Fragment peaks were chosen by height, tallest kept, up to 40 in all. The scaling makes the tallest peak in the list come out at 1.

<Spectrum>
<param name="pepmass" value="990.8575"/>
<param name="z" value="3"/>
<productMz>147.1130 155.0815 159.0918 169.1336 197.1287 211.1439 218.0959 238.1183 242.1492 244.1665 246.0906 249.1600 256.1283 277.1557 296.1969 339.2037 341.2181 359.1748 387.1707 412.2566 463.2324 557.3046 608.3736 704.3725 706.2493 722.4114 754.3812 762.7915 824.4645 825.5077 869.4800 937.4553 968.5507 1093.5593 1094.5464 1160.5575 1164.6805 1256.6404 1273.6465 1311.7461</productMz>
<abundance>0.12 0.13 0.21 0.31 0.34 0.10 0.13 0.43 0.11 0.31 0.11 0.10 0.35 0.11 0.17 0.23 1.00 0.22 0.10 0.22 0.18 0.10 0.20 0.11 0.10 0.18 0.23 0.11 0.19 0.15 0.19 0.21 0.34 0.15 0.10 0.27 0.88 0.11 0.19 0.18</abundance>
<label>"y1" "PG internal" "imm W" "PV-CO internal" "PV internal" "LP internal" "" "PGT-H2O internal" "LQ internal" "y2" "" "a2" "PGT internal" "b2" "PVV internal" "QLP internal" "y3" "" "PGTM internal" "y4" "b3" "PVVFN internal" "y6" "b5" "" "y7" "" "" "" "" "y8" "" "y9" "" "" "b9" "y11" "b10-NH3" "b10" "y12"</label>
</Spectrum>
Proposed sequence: LYWLQVDNQLPGTMFPVVFNPVAPPK (99%)
Calculated mass: 2969.5514 Da
Explained intensity: 81%
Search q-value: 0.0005
Residues whose order the peaks leave open: L1-Y2, L4-Q5, V6-Q9, P11-M14, P16-V17, P21-V22

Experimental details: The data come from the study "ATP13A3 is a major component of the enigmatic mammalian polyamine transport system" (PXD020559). The sample material stems from Cricetulus griseus. Sample conditions: strain: CHO cells; material: cells; extract: membrane fraction. The protease here was trypsin. Instrument for these spectra: Q Exactive HF. Fragment m/z values are singly charged equivalents where a charge could be assigned, and as recorded otherwise.